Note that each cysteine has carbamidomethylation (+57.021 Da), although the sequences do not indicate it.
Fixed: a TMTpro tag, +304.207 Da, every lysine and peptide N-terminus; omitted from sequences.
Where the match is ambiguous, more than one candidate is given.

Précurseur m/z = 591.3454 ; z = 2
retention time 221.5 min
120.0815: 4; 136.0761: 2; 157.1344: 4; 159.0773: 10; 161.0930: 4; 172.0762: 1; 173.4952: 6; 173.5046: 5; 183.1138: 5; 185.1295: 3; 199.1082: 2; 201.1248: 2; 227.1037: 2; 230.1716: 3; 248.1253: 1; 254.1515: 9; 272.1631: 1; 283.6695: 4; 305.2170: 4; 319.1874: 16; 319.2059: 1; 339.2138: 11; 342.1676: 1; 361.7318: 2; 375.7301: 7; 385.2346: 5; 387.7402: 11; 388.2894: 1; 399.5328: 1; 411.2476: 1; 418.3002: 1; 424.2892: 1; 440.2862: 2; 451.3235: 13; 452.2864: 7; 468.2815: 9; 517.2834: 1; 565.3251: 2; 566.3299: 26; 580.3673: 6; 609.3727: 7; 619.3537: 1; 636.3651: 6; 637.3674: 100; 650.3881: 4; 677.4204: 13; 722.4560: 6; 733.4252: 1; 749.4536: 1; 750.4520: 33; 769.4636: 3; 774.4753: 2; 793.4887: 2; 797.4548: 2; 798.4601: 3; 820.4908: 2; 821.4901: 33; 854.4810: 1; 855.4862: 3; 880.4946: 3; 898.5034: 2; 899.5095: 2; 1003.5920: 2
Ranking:
  FNAIALSAA: 0.99
Formula: C48[13C]7H89N11[15N]2O15
Calculated monoisotopic mass: 1180.6777 Da
Error: -1.2 ppm
Intensity explained: 62%
Cleavages seen: 7 of 8
Measured neutral mass: 1180.676 Da
Order not fixed by the main ion series: none
Assignments: 120.0815: imm(F), 157.1344: internal AI-CO, 159.0773: internal SA, 161.0930: y2, 183.1138: internal LS-H2O, 185.1295: internal AI, 201.1248: internal LS, 248.1253: y3, 254.1515: internal ALS-H2O, 272.1631: internal ALS, 305.2170: cleaved tag, 424.2892: a1, 452.2864: b1, 566.3299: b2, 609.3727: a3, 619.3537: b3-H2O, 637.3674: b3, 722.4560: a4, 733.4252: b4-NH3, 750.4520: b4, 821.4901: b5, 1003.5920: b7-H2O

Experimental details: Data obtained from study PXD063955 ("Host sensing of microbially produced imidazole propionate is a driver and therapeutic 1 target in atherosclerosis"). Sampled organism(s): Mus musculus. For digestion, trypsin was used. Acquisition: HCD on Orbitrap Fusion.